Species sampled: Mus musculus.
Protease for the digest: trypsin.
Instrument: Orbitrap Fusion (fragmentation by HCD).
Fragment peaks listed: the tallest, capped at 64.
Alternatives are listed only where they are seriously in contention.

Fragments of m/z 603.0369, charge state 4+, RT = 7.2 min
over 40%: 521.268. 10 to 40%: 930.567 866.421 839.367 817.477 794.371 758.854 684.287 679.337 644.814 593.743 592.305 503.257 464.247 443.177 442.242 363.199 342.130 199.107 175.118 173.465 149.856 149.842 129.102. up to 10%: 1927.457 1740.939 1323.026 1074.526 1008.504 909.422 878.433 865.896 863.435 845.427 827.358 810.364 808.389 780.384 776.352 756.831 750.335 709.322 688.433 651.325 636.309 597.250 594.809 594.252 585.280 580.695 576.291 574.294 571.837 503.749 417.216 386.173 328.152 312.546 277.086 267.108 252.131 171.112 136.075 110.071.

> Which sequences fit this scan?
TPEDPGSPK(gg)QHEVVDSAGTSTR
ID confidence: confident

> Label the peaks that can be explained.
y1 = 175.12, y3 = 363.20, y4 = 464.25, y5 = 521.27, y6 = 592.31, y7 = 679.34, y8 = 794.37, y15 2+ = 863.44, b2 = 199.11, b3 = 328.15, b4 = 443.18, b6 = 597.25, b7 = 684.29, b12 2+ = 709.32, b13 2+ = 758.85, b14 2+ = 808.39, b15 2+ = 865.90, b16 2+ = 909.42, y5-H2O = 503.26, y5-H2O 2+ = 252.13, y6-H2O = 574.29, y8-H2O = 776.35, b13-NH3 2+ = 750.34, a2 = 171.11, int(HE) = 267.11, int(PED) = 342.13, Imm-H = 110.07

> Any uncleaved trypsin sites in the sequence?
No missed cleavages.

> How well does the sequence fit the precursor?
The calculated m/z comes out at 603.0374, for an error of -0.8 ppm.